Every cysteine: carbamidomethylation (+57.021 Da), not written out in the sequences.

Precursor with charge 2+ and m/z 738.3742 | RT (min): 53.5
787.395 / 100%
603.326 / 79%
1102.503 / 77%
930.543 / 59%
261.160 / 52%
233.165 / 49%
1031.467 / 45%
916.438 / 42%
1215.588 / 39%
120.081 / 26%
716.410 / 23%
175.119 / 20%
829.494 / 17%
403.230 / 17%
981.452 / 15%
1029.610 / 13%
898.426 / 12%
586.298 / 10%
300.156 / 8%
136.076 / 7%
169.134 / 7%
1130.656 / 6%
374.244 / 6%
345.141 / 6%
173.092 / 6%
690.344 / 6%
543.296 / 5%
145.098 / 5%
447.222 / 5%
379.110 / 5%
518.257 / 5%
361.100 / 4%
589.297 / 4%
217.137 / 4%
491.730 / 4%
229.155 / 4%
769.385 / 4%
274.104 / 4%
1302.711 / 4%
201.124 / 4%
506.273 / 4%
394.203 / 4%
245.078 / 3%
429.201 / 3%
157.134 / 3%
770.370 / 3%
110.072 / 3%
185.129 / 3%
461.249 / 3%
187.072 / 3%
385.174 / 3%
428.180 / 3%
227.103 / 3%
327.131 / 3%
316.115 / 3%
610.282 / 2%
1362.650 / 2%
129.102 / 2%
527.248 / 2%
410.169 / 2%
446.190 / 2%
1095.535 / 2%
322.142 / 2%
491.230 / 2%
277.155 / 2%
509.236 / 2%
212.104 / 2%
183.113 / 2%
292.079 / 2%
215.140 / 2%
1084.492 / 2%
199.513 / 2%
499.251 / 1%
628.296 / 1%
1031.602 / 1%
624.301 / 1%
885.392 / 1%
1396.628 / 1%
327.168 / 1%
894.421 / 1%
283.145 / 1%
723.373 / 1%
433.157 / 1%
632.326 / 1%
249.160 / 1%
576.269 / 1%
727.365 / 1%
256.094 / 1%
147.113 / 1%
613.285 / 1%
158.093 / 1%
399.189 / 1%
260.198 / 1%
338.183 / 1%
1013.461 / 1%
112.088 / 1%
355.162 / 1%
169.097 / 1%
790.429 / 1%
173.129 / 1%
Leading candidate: LFIADEPTADLDR (prob. 99%)
Modified residues: none
Cleavages seen: 11 of 12
Annotation: y7 787.395, y10 1102.503, b2 261.160, a2 233.165, y9 1031.467, y8 916.438, y11 1215.588, imm F 120.081, y1 175.119, y3 403.230, y8-H2O 898.426, int IAD 300.156, b3 374.244, y6 690.344, int FIAD 447.222, y4 518.257, y5 589.297, y7-H2O 769.385, y7^2 394.203, int DE 245.078, int IADE 429.201, int IA-CO 157.134, y7-NH3 770.370, int IA 185.129, int AD 187.072, int PTAD 385.174, int EP 227.103, int ADE 316.115, y12 1362.650, y10-H2O 1084.492, int PTADLD 613.285, y1-NH3 158.093, int EPTA 399.189, y9-H2O 1013.461, imm R-NH3 112.088
Probably co-isolated: TAGDTVTLIPPAYR, 2+, precursor 737.90. Ions: b2 173.092, y2 338.183, b4 345.141, b5 446.190, y4 506.273, y5 603.326, y6 716.410, y7 829.494, y8 930.543, y9 1029.610, y10 1130.656, y12 1302.711

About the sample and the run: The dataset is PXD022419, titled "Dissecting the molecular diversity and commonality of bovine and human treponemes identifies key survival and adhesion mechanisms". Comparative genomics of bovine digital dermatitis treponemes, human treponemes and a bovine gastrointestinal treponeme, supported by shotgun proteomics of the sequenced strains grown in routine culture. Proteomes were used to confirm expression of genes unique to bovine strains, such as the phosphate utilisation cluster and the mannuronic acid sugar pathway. Experimental condition: organism: Treponema phagedenis; material: cell pellet. The protease used was trypsin. Recorded on Q Exactive.